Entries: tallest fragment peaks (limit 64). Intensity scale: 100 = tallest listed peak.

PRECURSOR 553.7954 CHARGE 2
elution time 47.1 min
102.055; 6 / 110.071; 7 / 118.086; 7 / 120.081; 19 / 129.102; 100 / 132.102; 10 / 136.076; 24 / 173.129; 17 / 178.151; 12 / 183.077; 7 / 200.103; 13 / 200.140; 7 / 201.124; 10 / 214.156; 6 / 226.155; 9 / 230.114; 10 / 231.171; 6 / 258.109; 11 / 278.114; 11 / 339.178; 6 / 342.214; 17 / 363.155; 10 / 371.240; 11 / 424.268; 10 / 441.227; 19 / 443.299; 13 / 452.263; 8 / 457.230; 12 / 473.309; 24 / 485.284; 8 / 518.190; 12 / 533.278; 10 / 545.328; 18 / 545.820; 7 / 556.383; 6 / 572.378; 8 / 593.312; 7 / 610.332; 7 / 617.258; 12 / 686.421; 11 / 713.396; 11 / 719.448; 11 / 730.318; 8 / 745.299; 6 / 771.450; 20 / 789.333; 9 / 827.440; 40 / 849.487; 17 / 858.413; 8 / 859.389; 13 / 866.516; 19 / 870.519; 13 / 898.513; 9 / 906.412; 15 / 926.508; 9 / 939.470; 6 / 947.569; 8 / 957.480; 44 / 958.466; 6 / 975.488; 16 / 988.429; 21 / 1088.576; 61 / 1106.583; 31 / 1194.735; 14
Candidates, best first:
  QEYNVGGKVI (0.99)
Modified residues: none
Formula: C49H79N13O16
Theoretical neutral mass: 1105.5768 Da
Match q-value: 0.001
Order not shown by the fragments: Q1-E2, G6-K8
Assigned peaks: b9-H2O 957.480, precursor 1106.583, imm. Y 136.076, y5 473.309, internal VGGK 342.214, y8 849.487, b9 975.488, b8-NH3 859.389, b4-NH3 518.190, b5-NH3 617.258, y7 686.421, b2 258.109, y1 132.102, a2 230.114, b8-H2O 858.413, b7-H2O 730.318, y6 572.378, imm. E 102.055, y2 231.171, b9-NH3 958.466

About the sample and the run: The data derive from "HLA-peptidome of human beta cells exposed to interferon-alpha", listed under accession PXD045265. Sample species: Homo sapiens. These are peptides measured without any protease digest. The data come from Q Exactive HF.